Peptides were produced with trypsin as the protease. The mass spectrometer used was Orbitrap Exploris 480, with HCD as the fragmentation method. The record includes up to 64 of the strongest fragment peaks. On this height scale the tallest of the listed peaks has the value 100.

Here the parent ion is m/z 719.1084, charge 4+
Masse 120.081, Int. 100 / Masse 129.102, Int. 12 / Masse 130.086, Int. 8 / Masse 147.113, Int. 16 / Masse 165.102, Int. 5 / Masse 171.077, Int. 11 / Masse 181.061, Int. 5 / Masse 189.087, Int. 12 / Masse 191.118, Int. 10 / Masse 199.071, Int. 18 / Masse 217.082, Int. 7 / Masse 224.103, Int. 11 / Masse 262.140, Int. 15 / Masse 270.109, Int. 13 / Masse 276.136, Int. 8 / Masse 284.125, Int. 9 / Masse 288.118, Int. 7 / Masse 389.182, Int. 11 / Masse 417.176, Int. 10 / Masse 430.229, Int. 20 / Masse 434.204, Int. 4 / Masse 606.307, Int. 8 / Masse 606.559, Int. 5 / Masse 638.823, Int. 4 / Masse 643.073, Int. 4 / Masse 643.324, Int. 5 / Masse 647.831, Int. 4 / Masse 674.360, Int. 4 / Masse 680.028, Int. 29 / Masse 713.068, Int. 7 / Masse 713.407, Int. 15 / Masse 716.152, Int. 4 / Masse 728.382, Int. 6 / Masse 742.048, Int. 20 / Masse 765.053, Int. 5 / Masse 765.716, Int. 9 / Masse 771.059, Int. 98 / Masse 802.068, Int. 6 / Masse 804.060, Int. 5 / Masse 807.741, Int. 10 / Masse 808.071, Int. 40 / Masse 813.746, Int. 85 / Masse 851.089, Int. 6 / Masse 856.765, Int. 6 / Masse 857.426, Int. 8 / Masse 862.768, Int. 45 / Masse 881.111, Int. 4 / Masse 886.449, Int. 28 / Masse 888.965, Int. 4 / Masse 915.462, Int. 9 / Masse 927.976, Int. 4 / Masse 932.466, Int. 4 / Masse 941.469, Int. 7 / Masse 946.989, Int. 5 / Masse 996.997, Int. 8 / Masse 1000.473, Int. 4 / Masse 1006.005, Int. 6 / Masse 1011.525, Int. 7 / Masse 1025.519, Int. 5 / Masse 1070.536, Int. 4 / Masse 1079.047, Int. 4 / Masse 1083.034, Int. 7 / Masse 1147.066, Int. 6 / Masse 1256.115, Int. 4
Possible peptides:
1. ESAFQSE[+57.0215]PRISESLVRHASTSSPADK: 0.40
2. ESAFQSEPRISE[+57.0215]SLVRHASTSSPADK: 0.40
Peak identities, taking the likeliest candidate:
mz,ion
147.113,y1
262.140,y2
430.229,y4
1000.473,y10
728.382,y14^2
680.028,y19^3
742.048,y20^3
771.059,y21^3
813.746,y22^3
862.768,y23^3
886.449,y24^3
915.462,y25^3
217.082,b2
288.118,b3
1006.005,b17^2
129.102,y1-H2O
130.086,y1-NH3
199.071,b2-H2O
270.109,b3-H2O
417.176,b4-H2O
996.997,b17-H2O^2
189.087,a2
276.136,internal FQ
284.125,internal E[+57.0215]P
434.204,internal SAFQ
120.081,Imm-F